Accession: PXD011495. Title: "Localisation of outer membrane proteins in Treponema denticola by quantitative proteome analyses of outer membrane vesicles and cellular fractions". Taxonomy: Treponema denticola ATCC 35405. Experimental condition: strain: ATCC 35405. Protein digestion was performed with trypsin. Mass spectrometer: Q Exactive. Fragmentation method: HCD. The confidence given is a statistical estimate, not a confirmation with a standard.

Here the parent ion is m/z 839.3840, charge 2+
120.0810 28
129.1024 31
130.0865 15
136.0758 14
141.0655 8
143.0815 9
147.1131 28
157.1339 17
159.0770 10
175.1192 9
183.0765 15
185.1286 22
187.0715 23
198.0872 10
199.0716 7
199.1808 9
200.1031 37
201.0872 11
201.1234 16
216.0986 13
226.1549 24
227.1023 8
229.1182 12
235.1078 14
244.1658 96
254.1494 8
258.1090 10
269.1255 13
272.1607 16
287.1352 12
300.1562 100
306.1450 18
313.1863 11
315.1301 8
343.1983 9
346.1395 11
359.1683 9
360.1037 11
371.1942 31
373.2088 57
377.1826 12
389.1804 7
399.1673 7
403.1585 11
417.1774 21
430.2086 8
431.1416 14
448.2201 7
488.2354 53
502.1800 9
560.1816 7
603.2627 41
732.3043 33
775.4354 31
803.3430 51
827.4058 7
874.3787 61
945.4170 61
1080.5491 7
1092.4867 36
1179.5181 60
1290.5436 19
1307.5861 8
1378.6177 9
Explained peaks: none made
Match: unassigned
Precursor neutral mass: 1676.753 Da